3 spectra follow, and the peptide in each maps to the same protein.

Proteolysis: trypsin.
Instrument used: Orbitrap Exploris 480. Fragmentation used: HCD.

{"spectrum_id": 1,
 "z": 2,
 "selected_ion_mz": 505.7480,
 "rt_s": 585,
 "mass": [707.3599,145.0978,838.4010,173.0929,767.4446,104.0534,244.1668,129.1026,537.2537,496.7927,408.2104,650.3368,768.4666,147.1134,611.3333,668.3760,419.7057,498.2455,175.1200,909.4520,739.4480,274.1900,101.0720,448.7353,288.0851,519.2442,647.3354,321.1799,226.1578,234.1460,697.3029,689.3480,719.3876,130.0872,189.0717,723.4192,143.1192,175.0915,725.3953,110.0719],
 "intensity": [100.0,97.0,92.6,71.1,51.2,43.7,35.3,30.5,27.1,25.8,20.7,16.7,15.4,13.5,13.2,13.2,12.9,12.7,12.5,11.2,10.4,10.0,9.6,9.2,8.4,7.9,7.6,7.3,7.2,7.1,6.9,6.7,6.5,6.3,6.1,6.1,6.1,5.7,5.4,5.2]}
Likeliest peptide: TAMGIESSSK
Match probability: 99%
Other candidates: none
Peaks accounted for:
104.0534: M immonium
129.1026: y1-H2O
130.0872: y1-NH3
145.0978: a2
147.1134: y1
173.0929: b2
189.0717: int. MG
234.1460: y2
321.1799: y3
408.2104: y4
419.7057: y8 2+
519.2442: y5-H2O
537.2537: y5
650.3368: y6
689.3480: y7-H2O
707.3599: y7
838.4010: y8

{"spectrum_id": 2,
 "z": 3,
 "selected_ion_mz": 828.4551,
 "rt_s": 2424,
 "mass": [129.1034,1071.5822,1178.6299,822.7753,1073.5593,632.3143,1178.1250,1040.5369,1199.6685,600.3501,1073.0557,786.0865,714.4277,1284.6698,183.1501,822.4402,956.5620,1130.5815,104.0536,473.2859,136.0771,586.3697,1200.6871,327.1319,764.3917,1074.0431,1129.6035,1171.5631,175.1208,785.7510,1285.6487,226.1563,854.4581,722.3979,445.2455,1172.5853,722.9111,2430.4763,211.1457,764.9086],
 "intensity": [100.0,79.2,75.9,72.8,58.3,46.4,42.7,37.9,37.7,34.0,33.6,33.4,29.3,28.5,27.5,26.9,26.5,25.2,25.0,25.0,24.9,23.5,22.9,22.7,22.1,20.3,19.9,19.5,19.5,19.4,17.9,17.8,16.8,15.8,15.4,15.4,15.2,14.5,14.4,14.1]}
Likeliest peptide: KPISDEAIADMLKDELQINIAR
Match probability: 90%
Other candidates: none
Peaks accounted for:
104.0536: M immonium
175.1208: y1
183.1501: int. PI-CO
211.1457: int. PI
226.1563: b2
473.2859: y4
586.3697: y5
600.3501: y10 2+
714.4277: y6
722.3979: y12 2+
764.3917: b14 2+
785.7510: y21 3+
786.0865: y21 3+ isotope
822.4402: p-H2O 3+
822.7753: p-NH3 3+
854.4581: b8
956.5620: y8
1040.5369: b10
1071.5822: y9
1073.0557: y19 2+
1073.5593: y19 2+ isotope
1129.6035: y20 2+
1171.5631: b11
1178.1250: y21 2+
1178.6299: y21 2+ isotope
1199.6685: y10
1284.6698: b12

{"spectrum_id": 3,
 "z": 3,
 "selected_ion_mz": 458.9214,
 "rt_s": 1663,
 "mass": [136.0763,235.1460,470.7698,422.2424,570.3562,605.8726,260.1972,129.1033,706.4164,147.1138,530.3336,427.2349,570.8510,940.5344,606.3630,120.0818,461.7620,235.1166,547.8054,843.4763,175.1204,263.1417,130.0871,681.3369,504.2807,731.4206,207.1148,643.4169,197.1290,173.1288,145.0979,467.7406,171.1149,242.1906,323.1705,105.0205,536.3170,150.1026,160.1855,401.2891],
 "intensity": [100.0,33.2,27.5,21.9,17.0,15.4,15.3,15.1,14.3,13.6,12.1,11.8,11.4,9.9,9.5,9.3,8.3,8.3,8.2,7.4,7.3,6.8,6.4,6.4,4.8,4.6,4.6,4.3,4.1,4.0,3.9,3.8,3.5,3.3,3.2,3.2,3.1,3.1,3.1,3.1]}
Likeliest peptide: YVATPHGIFELK
Match probability: 99%
Other candidates: none
Peaks accounted for:
120.0818: F immonium
129.1033: y1-H2O
130.0871: y1-NH3
136.0763: Y immonium
147.1138: y1
171.1149: int. VA
235.1460: a2
260.1972: y2
263.1417: b2
422.2424: y7 2+
461.7620: y8-H2O 2+
470.7698: y8 2+
536.3170: y4
547.8054: y10-H2O 2+
681.3369: int. PHGIFE
706.4164: y6
843.4763: y7
940.5344: y8

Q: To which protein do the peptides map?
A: RNA polymerase sigma-54 factor (rpoN, A0A4P6HLL3, Solidesulfovibrio carbinolicus).

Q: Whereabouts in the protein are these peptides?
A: YVATPHGIFELK (387-398), KPISDEAIADMLKDELQINIAR (433-454), TAMGIESSSK (462-471).

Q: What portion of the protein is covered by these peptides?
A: Coverage by residue: 44 of 476 (9%).